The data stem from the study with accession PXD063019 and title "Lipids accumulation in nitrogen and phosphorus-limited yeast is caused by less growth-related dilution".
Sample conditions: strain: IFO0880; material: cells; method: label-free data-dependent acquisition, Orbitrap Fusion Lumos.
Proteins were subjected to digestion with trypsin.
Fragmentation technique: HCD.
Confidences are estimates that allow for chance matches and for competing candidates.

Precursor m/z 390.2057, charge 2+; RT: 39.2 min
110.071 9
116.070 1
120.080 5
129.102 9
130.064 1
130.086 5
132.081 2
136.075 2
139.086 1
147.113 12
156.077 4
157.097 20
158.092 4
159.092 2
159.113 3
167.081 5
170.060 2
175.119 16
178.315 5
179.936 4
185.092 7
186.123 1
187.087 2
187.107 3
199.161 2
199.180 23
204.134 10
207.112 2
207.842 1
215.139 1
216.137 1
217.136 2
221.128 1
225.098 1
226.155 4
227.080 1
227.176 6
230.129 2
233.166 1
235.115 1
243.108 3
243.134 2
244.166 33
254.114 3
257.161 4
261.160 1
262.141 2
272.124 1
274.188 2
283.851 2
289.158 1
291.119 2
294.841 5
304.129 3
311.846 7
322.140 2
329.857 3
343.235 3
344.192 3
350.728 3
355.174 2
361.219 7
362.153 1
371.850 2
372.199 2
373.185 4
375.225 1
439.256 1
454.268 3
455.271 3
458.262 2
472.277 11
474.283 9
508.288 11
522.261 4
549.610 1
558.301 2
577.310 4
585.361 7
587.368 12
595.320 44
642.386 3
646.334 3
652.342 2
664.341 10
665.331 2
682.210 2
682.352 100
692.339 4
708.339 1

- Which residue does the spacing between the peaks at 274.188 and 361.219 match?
  They sit 87.031 apart, and that matches serine (S) (residue mass 87.032).

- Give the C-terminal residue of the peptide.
  R, arginine.

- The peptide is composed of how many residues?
  Residues: 7.

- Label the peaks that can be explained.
  y1 = 175.119 | y2 = 274.188 | y3 = 361.219 | y4 = 508.288 | y5 = 595.320 | y6 = 682.352 | b2 = 185.092 | b3 = 272.124 | y1-NH3 = 158.092 | y2-NH3 = 257.161 | y3-NH3 = 344.192 | y5-H2O = 577.310 | y5-H2O^2 = 289.158 | y6-H2O = 664.341 | y6-NH3 = 665.331 | b2-H2O = 167.081 | b3-H2O = 254.114 | a2 = 157.097 | SV-CO internal = 159.113 | SV internal = 187.107 | SSF-H2O internal = 304.129 | SSF internal = 322.140 | imm F = 120.080

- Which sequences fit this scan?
  PSSFSVR [99%]

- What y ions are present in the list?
  y1, y2, y3, y4, y5 and y6.

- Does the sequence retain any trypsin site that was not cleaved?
  It has none.

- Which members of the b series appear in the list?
  b2 and b3.